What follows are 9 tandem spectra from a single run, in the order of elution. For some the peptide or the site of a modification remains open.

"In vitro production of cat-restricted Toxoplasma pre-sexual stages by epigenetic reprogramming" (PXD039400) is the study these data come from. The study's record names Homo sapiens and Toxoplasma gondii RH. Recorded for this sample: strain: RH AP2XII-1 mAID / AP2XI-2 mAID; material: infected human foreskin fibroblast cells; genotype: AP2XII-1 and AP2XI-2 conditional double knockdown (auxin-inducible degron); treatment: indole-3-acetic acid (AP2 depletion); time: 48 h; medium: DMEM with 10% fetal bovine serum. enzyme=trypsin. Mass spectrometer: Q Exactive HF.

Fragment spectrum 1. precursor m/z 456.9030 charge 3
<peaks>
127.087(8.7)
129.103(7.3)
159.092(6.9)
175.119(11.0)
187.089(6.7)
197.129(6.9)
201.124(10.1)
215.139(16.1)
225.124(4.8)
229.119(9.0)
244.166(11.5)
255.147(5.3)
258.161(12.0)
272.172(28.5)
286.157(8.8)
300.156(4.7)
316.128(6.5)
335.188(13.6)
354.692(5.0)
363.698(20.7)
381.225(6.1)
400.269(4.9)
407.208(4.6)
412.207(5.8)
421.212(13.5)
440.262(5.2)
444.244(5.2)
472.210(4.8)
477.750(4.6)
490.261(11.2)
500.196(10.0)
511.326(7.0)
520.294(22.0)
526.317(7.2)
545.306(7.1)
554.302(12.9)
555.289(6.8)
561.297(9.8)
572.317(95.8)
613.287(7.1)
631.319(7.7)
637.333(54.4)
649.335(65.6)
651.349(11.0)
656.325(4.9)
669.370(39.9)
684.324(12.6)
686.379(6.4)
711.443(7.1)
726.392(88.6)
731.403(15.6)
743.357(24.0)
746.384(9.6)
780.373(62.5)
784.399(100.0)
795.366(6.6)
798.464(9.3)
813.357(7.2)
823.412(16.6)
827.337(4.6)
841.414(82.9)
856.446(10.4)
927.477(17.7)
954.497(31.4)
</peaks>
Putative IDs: {"VWELDGPN[Deamidated]GKPR": 0.95}
Mods: deamidation on N8; Mass error: +2.8 ppm; Share of listed intensity explained: 46%; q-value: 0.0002; Neutral mass: 1367.687 Da
Matched peaks: {"159.092": "immonium W", "175.119": "y1", "201.124": "internal-LD-CO", "229.119": "internal-LD", "255.147": "y2-NH3", "258.161": "a2", "272.172": "y2", "286.157": "b2", "316.128": "internal-WE", "335.188": "y6 2+", "363.698": "y7 2+", "400.269": "y3", "412.207": "y8-H2O 2+", "421.212": "y8 2+", "440.262": "y4-NH3", "477.750": "y9 2+", "555.289": "y5-NH3", "572.317": "y5", "669.370": "y6", "726.392": "y7", "823.412": "y8-H2O", "841.414": "y8", "954.497": "y9"}

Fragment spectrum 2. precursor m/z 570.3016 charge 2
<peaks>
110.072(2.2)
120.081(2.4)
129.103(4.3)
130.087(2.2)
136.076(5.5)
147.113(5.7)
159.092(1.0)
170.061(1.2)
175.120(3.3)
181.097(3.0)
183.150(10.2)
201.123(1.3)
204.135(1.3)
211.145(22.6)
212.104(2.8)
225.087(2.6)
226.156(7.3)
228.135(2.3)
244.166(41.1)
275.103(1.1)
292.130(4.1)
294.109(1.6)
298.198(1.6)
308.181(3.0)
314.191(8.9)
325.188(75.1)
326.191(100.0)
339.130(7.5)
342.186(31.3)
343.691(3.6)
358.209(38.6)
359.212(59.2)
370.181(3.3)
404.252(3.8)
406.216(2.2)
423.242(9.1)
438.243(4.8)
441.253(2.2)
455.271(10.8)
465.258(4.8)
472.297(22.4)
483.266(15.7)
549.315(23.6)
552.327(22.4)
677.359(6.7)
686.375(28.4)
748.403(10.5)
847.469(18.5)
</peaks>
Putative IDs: {"YQVASWLSGK selected as M+1": 0.90}
Mods: none; Share of listed intensity explained: 10%; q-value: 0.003; Neutral mass: 1138.589 Da (M+1 peak)
Matched peaks: {"129.103": "y1-H2O", "130.087": "y1-NH3", "136.076": "immonium Y", "147.113": "y1", "159.092": "immonium W", "204.135": "y2", "275.103": "b2-NH3", "292.130": "b2", "404.252": "y4", "677.359": "y6", "748.403": "y7", "847.469": "y8"}

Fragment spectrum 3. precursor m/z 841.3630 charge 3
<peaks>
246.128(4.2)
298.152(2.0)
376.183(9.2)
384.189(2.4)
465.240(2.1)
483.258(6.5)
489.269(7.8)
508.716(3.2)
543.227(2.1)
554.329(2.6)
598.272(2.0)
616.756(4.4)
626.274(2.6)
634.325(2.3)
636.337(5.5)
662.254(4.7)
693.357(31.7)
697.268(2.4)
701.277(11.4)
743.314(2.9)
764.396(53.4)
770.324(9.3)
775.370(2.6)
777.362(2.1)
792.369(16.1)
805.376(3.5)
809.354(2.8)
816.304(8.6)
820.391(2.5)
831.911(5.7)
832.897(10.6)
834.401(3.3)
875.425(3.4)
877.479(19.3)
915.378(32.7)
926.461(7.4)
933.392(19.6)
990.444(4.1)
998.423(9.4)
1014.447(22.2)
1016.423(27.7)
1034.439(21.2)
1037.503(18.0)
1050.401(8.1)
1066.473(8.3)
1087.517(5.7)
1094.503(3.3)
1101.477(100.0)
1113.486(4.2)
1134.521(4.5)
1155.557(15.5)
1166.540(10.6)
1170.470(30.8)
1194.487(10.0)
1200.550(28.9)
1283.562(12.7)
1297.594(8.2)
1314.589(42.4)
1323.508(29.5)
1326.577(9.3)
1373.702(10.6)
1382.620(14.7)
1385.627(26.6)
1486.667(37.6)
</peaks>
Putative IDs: {"EAEEPPFSSPN[Deamidated]SDAEQMQGTQNK": 0.35, "EAEEPPFSSPNSDAEQMQGTQNK selected as M+1": 0.20, "another sequence or form": 0.45}
Neutral mass: 2521.067 Da
Matched peaks (top candidate): {"616.756": "y11-NH3 2+", "809.354": "y15-H2O 2+", "1134.521": "y10"}

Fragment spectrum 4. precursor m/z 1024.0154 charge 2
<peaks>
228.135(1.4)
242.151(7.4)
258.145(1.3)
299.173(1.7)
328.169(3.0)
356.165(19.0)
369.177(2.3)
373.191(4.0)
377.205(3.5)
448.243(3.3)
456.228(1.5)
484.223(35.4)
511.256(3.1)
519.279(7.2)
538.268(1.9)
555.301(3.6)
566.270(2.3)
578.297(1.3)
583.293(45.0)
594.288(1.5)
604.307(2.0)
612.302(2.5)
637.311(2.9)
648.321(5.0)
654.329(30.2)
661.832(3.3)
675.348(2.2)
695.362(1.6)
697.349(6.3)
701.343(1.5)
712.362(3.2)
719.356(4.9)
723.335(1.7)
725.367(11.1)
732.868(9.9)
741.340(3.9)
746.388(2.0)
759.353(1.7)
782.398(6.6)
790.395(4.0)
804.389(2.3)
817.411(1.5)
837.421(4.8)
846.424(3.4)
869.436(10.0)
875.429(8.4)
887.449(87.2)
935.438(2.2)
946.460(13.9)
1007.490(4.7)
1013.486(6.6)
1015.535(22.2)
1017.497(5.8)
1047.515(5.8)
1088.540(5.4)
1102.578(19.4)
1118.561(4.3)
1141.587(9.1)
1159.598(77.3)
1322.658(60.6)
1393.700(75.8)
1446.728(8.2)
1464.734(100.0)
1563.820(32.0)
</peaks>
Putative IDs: {"C[Pyro-carbamidomethyl]VIQVAAYGSKPAAEAATEK": 0.70, "another sequence or form": 0.30}
Neutral mass: 2046.016 Da
Matched peaks: {"228.135": "internal-QV", "242.151": "internal-IQ", "258.145": "y2-H2O", "299.173": "internal-QVA", "328.169": "a3", "356.165": "b3", "369.177": "internal-PAAE", "377.205": "y3", "448.243": "y4", "456.228": "a4", "484.223": "b4", "511.256": "internal-PAAEAA", "519.279": "y5", "555.301": "a5", "566.270": "b5-NH3", "583.293": "b5", "637.311": "b6-NH3", "648.321": "y6", "654.329": "b6", "661.832": "y13 2+", "697.349": "y14 2+", "701.343": "y7-H2O", "719.356": "y7", "725.367": "b7", "732.868": "y15 2+", "782.398": "y16 2+", "790.395": "y8", "837.421": "y17-H2O 2+", "846.424": "y17 2+", "869.436": "y9-H2O", "887.449": "y9", "1015.535": "y10", "1102.578": "y11", "1141.587": "y12-H2O", "1159.598": "y12", "1322.658": "y13", "1393.700": "y14", "1446.728": "y15-H2O", "1464.734": "y15", "1563.820": "y16"}

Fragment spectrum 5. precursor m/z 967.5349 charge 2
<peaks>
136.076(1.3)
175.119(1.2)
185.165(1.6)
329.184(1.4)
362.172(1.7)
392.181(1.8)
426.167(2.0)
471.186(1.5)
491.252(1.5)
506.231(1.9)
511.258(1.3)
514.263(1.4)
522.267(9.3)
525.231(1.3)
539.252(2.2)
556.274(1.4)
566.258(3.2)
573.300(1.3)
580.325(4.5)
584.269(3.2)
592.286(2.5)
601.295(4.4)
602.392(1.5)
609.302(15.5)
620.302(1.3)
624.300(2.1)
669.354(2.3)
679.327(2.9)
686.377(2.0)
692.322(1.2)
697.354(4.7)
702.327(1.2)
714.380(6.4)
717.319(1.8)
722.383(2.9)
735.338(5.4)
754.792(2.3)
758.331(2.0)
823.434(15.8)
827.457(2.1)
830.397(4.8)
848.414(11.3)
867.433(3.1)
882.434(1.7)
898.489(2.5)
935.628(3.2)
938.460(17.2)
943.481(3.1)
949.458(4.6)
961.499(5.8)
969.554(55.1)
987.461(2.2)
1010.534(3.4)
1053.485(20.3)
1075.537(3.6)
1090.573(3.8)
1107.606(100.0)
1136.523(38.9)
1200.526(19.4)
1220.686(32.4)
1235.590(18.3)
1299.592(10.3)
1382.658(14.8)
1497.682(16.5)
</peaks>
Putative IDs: {"LSGQTNIIPSYSATQILK": 0.80, "another sequence or form": 0.20}
Neutral mass: 1933.055 Da
Matched peaks: {"136.076": "immonium Y", "329.184": "internal-TNI", "573.300": "a6", "584.269": "b6-NH3", "601.295": "b6", "602.392": "y5", "697.354": "b7-NH3", "714.380": "b7", "827.457": "b8", "1010.534": "y9", "1090.573": "y10-NH3", "1107.606": "y10", "1220.686": "y11"}

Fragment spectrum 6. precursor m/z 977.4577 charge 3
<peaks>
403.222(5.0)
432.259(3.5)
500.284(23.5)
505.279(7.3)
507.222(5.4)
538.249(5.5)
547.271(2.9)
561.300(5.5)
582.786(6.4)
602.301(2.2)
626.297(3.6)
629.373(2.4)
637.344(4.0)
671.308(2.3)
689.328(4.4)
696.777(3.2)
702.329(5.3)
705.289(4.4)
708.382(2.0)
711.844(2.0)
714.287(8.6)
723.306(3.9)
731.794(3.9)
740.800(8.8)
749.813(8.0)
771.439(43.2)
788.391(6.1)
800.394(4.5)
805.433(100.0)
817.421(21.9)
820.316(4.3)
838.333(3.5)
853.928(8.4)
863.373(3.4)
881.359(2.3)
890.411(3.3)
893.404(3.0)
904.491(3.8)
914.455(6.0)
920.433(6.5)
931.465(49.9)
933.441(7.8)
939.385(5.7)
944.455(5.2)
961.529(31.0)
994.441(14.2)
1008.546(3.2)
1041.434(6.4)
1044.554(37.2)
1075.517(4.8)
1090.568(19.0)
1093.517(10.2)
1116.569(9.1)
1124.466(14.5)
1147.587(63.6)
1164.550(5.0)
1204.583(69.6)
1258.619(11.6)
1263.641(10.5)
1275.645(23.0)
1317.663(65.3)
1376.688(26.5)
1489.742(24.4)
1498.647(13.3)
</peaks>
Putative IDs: {"EAHAEGQDTGQSTDAILC[Carbamidomethyl]LC[Carbamidomethyl]PIESVAR selected as M+2": 0.99}
Mods: carbamidomethylation on C18 and carbamidomethylation on C20; Share of listed intensity explained: 38%; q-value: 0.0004; Neutral mass: 2929.351 Da (M+2 peak)
Matched peaks: {"432.259": "y4", "561.300": "y5", "705.289": "b7-H2O", "714.287": "b14 2+", "723.306": "b7", "740.800": "b15-H2O 2+", "749.813": "b15 2+", "771.439": "y7", "800.394": "y14-NH3 2+", "820.316": "b8-H2O", "838.333": "b8", "931.465": "y8", "939.385": "b9", "1044.554": "y9", "1124.466": "b11", "1204.583": "y10", "1317.663": "y11"}

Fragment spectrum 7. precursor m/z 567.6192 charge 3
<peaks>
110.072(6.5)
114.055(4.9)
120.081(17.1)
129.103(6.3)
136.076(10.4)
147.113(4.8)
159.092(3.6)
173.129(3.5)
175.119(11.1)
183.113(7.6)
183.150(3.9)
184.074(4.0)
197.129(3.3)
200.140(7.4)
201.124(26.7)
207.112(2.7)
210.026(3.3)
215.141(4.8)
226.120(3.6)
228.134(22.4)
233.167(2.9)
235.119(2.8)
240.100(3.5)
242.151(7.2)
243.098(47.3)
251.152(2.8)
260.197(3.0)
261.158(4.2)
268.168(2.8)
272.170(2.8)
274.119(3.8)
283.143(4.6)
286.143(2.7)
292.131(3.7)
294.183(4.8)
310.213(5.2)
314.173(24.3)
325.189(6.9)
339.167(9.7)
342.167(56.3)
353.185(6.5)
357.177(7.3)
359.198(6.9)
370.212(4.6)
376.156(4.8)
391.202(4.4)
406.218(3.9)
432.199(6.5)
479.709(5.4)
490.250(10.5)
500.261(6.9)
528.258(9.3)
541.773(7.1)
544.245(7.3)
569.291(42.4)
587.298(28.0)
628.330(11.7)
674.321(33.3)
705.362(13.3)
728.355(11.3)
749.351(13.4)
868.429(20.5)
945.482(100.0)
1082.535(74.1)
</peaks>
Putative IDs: {"DLGSFVHGTLSPPW[Dioxidation]R": 0.90}
Mods: dioxidation on W14; Mass error: +2.3 ppm; Share of listed intensity explained: 45%; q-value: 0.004; Neutral mass: 1699.836 Da
Matched peaks: {"110.072": "immonium H", "120.081": "immonium F", "159.092": "immonium W", "175.119": "y1", "197.129": "internal-TL-H2O", "201.124": "a2", "215.141": "internal-TL", "274.119": "internal-GSF-H2O", "286.143": "b3", "292.131": "internal-GSF", "376.156": "y2-NH3", "391.202": "internal-GSFV", "490.250": "y3", "541.773": "y9 2+", "587.298": "y4", "674.321": "y5", "728.355": "y13-NH3 2+", "945.482": "y8", "1082.535": "y9"}

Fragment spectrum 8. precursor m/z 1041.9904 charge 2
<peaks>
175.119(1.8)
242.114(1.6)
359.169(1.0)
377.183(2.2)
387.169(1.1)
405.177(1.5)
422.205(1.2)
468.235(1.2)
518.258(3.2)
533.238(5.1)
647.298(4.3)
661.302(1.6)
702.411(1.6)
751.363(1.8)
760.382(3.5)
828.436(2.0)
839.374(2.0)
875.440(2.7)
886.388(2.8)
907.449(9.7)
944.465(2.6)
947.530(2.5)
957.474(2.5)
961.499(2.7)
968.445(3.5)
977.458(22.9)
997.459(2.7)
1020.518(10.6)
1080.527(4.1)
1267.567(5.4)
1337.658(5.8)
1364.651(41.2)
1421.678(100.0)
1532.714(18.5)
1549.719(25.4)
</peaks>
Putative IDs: {"GAPGSYQGPSC[Carbamidomethyl]LFLEEVDR selected as M+1": 0.99}
Mods: carbamidomethylation on C11; Share of listed intensity explained: 84%; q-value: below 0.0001; Neutral mass: 2081.966 Da (M+1 peak)
Matched peaks: {"175.119": "y1", "242.114": "internal-PGS", "405.177": "internal-PGSY", "518.258": "y4", "533.238": "b6", "647.298": "y5", "661.302": "b7", "760.382": "y6", "907.449": "y7", "968.445": "y17-H2O 2+", "977.458": "y17 2+", "1020.518": "y8", "1364.651": "y11", "1421.678": "y12", "1532.714": "y13-NH3", "1549.719": "y13"}

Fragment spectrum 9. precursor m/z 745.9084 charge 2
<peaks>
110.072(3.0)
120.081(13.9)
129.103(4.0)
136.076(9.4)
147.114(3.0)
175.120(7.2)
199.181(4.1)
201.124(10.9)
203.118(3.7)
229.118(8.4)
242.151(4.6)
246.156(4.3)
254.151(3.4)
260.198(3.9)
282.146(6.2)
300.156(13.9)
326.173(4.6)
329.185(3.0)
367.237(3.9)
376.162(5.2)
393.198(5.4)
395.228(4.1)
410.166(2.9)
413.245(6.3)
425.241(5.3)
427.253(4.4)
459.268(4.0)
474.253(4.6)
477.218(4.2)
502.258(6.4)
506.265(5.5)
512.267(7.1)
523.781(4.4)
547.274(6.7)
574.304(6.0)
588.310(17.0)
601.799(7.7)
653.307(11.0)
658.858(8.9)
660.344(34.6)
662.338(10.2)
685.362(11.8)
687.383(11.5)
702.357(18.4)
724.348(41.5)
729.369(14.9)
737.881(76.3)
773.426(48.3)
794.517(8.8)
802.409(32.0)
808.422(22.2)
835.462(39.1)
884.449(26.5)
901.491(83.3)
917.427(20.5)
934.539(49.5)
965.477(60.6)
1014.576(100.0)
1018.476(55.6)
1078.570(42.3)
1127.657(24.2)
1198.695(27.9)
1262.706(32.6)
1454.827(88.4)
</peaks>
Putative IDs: {"EVALLQLAM[Oxidation]LW[Dioxidation]R": 0.90}
Mods: oxidation on M9 and dioxidation on W11; Mass error: +4.0 ppm; Share of listed intensity explained: 47%; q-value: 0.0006; Neutral mass: 1489.802 Da
Matched peaks: {"175.120": "y1", "201.124": "a2", "229.118": "b2", "282.146": "b3-H2O", "300.156": "b3", "376.162": "y2-NH3", "395.228": "b4-H2O", "413.245": "b4", "506.265": "y3", "653.307": "y4", "660.344": "y5-CH4SO", "724.348": "y5", "773.426": "y6-CH4SO", "901.491": "y7-CH4SO", "965.477": "y7", "1014.576": "y8-CH4SO", "1078.570": "y8", "1127.657": "y9-CH4SO", "1198.695": "y10-CH4SO", "1262.706": "y10"}